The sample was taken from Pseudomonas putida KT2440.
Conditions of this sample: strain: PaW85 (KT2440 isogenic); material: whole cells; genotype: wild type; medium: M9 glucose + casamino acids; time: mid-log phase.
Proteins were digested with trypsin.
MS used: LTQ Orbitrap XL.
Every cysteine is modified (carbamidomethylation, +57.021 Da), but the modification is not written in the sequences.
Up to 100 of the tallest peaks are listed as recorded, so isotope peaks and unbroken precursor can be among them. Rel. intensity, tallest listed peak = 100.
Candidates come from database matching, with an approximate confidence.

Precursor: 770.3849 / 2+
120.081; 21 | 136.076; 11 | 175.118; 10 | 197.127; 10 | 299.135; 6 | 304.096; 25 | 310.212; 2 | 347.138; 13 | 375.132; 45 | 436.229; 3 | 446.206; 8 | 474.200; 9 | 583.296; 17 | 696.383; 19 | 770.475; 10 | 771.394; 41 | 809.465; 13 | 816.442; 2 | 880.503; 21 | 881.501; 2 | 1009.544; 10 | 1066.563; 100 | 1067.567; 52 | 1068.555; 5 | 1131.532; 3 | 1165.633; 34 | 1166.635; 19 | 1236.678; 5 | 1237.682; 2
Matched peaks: 120.08 [Imm-F], 175.12 [y1], 304.10 [b3], 347.14 [a4], 375.13 [b4], 436.23 [y3], 446.21 [a5], 474.20 [b5], 583.30 [y4], 696.38 [y5], 809.47 [y6], 880.50 [y7], 881.50 [y7 13C], 1009.54 [y8], 1066.56 [y9], 1067.57 [y9 13C], 1165.63 [y10], 1166.64 [y10 13C], 1236.68 [y11], 1237.68 [y11 13C]
Sequence: N(+0.98)GMAVGEAILFFNR, good
Formula: C69H106N18O20S; Theoretical neutral mass: 1538.7551 Da; Mass error: +0.1 ppm; Matched intensity: 83%; Bonds covered: 10 of 13; Protein match: L-threonine aldolase (ltaE, Q88R13); Protein positions: 208-221; Organism: Pseudomonas putida; Measured neutral mass: 1538.755 Da